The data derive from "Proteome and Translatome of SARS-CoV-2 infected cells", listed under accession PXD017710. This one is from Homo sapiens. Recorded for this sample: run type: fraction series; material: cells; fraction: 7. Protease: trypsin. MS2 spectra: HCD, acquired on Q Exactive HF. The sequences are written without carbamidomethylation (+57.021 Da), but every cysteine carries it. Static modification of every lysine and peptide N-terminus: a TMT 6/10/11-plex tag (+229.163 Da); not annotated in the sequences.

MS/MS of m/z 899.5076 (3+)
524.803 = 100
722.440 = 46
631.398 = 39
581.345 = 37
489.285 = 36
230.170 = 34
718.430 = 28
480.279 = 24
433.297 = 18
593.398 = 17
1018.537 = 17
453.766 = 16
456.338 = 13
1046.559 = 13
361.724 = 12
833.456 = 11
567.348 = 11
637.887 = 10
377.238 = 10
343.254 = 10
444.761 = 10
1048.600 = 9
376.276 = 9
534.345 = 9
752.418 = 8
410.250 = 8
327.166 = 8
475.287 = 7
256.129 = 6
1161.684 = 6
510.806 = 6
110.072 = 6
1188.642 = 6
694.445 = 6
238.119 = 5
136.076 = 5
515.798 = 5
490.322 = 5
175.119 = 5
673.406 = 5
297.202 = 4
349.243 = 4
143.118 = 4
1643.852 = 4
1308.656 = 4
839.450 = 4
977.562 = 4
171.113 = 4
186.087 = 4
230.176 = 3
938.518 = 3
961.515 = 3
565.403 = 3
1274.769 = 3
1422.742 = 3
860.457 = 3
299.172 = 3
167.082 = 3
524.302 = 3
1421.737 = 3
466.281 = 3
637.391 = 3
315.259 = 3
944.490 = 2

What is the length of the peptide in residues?
Peptide length = 22 residues.

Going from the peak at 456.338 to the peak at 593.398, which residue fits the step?
The residue mass of histidine (H) is 137.059, which matches the gap of 137.060.

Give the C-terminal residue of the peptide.
Lysine (K).

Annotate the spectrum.
376.28 -> y1 +K, 433.30 -> y2 +G, 534.35 -> y3 +T, 631.40 -> y4 +P, 718.43 -> y5 +S, 833.46 -> y6 +D, 961.52 -> y7 +Q, 1018.54 -> y8 +G, 1188.64 -> y10 +GI, 1422.74 -> y12 +AY, 343.25 -> b1 +L, 456.34 -> b2 +I, 593.40 -> b3 +H, 297.20 -> b3++, 722.44 -> b4 +E, 361.72 -> b4++, 410.25 -> b5++ +P, 453.77 -> b6++ +S, 977.56 -> b7 +A, 489.29 -> b7++, 1048.60 -> b8 +A, 524.80 -> b8++, 1161.68 -> b9 +L, 581.35 -> b9++, 1274.77 -> b10 +L, 637.89 -> b10++, 673.41 -> b11++ +A, 944.49 -> y7-NH3, 444.76 -> b6-H2O++, 480.28 -> b7-H2O++, 515.80 -> b8-H2O++, 315.26 -> a1, 565.40 -> a3, 694.45 -> a4, 143.12 -> int. GI-CO, 171.11 -> int. GI, 186.09 -> int. GQ, 238.12 -> int. PSA-H2O, 256.13 -> int. PSA, 299.17 -> int. IGQ, 327.17 -> int. PSAA, 110.07 -> imm H, 136.08 -> imm Y, 230.17 -> tag ion

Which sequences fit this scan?
LIHEPSAALLAYGIGQDSPTGK (prob. 0.99)